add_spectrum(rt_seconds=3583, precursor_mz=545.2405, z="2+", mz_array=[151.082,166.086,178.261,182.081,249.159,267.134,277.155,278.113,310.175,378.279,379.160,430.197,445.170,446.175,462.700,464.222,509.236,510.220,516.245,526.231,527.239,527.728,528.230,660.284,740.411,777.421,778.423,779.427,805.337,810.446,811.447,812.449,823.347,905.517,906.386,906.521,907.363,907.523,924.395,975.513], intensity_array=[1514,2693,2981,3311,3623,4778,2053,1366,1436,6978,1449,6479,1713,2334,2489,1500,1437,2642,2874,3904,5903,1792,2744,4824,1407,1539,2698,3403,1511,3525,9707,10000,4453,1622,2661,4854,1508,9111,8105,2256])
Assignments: {"y1": 166.086, "y2": 267.134, "y3": 430.197, "b6": 660.284, "b7": 823.347, "b8": 924.395, "y4-H2O": 526.231, "b5-H2O": 528.230, "b7-H2O": 805.337, "b8-H2O": 906.386, "b8-NH3": 907.363, "int. NYT": 379.160}
Plausible peptides: {"EESSINYTF": "90%"}
Mods: none; Molecular formula: C48H68N10O19; Monoisotopic mass: 1088.4662 Da; Mass error: +0.2 ppm; Share of listed intensity explained: 32%; Cleavages seen: 3 of 8; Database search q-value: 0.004; Order taken from the database: E1-N6

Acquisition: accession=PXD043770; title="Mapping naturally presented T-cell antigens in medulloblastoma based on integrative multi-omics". Taxonomy: Homo sapiens. Experimental condition: material: brain tumor tissue; clinical group: medulloblastoma; extract: HLA class I immunoprecipitation (W6/32). No enzymatic digestion preceded the measurement of these peptides. The instrument was Orbitrap Fusion Lumos, and the fragmentation method was CID.